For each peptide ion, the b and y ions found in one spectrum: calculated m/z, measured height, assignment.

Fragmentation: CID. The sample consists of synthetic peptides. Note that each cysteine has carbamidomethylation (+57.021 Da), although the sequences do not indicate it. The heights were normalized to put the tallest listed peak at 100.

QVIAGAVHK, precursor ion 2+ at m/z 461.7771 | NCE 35
  228.134 33% b2
  511.299 50% y5
  582.336 50% y6
  695.420 100% y7

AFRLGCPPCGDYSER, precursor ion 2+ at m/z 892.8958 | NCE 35
  375.214 5% b3
  391.194 1% y3
  488.298 2% b4
  540.724 4% y9 2+
  545.319 2% b5
  554.257 68% y4
  616.271 1% b11 2+
  620.740 1% y10 2+
  649.250 2% y11 2+
  705.350 16% b6
  705.792 4% y12 2+
  726.305 5% y6
  783.843 5% y13 2+
  802.403 4% b7
  805.840 1% b14 2+
  857.377 3% y14 2+
  983.389 4% y8
  1059.486 3% b9
  1080.442 43% y9
  1116.508 2% b10
  1231.535 100% b11
  1240.472 5% y10
  1297.494 12% y11
  1394.598 5% b12
  1410.578 11% y12
  1481.630 2% b13
  1610.673 16% b14

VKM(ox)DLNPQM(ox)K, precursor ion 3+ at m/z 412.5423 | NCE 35
  228.171 5% b2
  260.133 53% y4 2+
  294.148 2% y2
  302.162 7% b5 2+
  317.155 8% y5 2+
  359.184 42% b6 2+
  373.697 14% y6 2+
  422.207 2% y3
  471.739 2% b8 2+
  490.233 7% b4
  504.728 4% y8 2+
  519.260 100% y4
  545.257 2% b9 2+
  568.776 11% y9 2+
  603.317 8% b5
  633.302 8% y5
  717.360 10% b6

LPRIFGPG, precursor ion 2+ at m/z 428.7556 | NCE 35
  173.092 48% y2
  211.144 5% b2
  230.114 38% y3
  342.713 3% b6 2+
  367.245 10% b3
  372.214 100% y7 2+
  377.182 37% y4
  391.240 32% b7 2+
  480.329 23% b4
  490.266 6% y5
  627.398 68% b5
  646.367 24% y6
  684.419 80% b6
  743.420 38% y7